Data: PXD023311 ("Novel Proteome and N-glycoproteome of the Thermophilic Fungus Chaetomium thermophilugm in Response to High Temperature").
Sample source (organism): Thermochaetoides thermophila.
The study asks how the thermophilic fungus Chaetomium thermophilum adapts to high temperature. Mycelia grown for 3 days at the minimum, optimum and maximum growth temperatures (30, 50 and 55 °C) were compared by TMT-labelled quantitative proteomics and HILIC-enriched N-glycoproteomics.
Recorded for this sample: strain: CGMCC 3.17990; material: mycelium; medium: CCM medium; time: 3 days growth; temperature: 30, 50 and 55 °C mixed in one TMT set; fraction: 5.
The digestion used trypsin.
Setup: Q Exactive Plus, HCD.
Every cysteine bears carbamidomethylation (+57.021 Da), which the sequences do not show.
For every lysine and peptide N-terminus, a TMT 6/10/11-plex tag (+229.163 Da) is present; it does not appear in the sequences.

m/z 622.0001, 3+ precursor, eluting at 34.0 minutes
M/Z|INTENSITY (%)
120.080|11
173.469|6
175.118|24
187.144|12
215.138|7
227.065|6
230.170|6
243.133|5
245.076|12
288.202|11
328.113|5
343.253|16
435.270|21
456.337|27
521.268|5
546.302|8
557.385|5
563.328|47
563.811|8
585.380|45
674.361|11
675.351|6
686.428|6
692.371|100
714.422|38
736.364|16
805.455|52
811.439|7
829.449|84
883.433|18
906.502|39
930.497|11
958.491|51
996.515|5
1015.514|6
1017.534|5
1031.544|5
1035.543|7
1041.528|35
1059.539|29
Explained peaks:
175.12  y1 +R
288.20  y2 +L
435.27  y3 +F
563.33  y4 +Q
692.37  y5 +E
805.46  y6 +L
906.50  y7 +T
1035.54  y8 +E
343.25  b1 +L
456.34  b2 +L
585.38  b3 +E
714.42  b4 +E
829.45  b5 +D
958.49  b6 +E
1059.54  b7 +T
546.30  y4-NH3
674.36  y5-H2O
675.35  y5-NH3
1017.53  y8-H2O
811.44  b5-H2O
1041.53  b7-H2O
557.39  a3
686.43  a4
930.50  a6
1031.54  a7
187.14  int. TL-CO
215.14  int. TL
227.07  int. ED-H2O
243.13  int. LE
245.08  int. ED
120.08  imm. F
230.17  intact tag
Candidate sequences:
1. LLEEDETLEQFLR (near certain, 99%)
Mods: only the fixed ones; Calculated monoisotopic mass: 1862.9828 Da; Intensity explained: 92%; Bond coverage: 12 of 12; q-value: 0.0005; Protein's organism: Chaetomium thermophilum; Precursor neutral mass: 1862.978 Da; Order not shown by the fragments: none